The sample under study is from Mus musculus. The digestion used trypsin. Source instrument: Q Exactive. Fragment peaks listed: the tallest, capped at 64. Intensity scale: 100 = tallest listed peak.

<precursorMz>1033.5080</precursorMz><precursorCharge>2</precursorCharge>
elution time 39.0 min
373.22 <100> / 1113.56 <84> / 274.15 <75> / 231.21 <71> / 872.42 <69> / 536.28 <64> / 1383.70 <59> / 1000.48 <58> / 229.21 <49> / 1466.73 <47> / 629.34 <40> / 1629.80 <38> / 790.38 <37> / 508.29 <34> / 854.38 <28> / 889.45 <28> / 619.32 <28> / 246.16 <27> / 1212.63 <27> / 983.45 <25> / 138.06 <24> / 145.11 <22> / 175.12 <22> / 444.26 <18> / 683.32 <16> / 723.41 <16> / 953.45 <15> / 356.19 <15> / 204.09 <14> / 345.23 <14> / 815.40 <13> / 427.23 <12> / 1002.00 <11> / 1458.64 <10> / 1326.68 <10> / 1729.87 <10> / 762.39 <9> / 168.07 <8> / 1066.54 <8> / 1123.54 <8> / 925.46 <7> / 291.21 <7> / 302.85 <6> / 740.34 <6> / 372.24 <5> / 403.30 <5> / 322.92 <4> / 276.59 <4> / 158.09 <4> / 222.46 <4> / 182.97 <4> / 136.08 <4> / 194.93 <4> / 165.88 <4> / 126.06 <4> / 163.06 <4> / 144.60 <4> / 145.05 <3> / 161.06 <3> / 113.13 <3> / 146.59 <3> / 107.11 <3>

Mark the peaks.
175.12 (y1 +R), 444.26 (y4 +APT), 629.34 (y6 +GQ), 815.40 (y8 +GE), 872.42 (y9 +G), 1000.48 (y10 +Q), 1113.56 (y11 +I), 1212.63 (y12 +V), 1326.68 (y13 +N), 1383.70 (y14 +G), 274.15 (b1 +[iTRAQ4plex]-E), 373.22 (b2 +V), 536.28 (b3 +Y), 683.32 (b4 +M[Oxidation]), 740.34 (b5 +G), 854.38 (b6 +N), 953.45 (b7 +V), 1066.54 (b8 +I), 158.09 (y1-NH3), 356.19 (y3-NH3), 427.23 (y4-NH3), 983.45 (y10-NH3), 1466.73 (y15-CH4SO), 1629.80 (y16-CH4SO), 619.32 (b4-CH4SO), 790.38 (b6-CH4SO), 889.45 (b7-CH4SO), 246.16 (a1), 345.23 (a2), 508.29 (a3), 925.46 (a7), 136.08 (immonium Y), 145.11 (cleaved tag)

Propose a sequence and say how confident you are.
[iTRAQ4plex]-EVYM[Oxidation]GNVIQGGEGQAPTR
Probability: 0.99
Runners-up: none close

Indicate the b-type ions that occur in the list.
b1, b2, b3, b4, b5, b6, b7 and b8.

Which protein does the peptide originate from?
Acetyl-CoA acetyltransferase, mitochondrial (Acat1, Q8QZT1), residues 85 to 102.